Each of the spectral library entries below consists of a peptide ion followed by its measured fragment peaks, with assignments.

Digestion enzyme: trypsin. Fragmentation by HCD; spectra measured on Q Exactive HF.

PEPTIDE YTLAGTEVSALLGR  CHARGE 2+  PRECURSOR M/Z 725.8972
107.049=377
120.081=929
136.075=4685 (imm Y)
157.133=937 (internal LA-CO)
158.092=427 (y1-NH3+)
175.119=1266 (y1+)
185.128=632 (internal LA)
187.144=1459 (internal TL-CO)
192.101=2770
197.128=362 (internal TL-H2O)
202.086=361
213.090=716
215.138=1048 (internal TL)
230.080=862
232.139=1143 (y2+)
237.122=3526 (a2+)
247.107=5989 (b2-H2O+)
265.117=3012 (b2+)
286.176=536 (internal TLA)
325.186=397
345.223=744 (y3+)
351.202=614
352.205=860
360.191=3723 (b3-H2O+)
378.201=559 (b3+)
379.196=458
380.200=470
458.305=729 (y4+)
529.346=1004 (y5+)
616.375=3760 (y6+)
715.444=3339 (y7+)
751.105=479
844.487=2422 (y8+)
945.534=2245 (y9+)
984.542=1077 (y10-H2O+)
1002.555=9999 (y10+)
1055.580=1219 (y11-H2O+)
1073.591=7391 (y11+)
1168.665=397 (y12-H2O+)
1186.675=2795 (y12+)
Confidence: high, 99%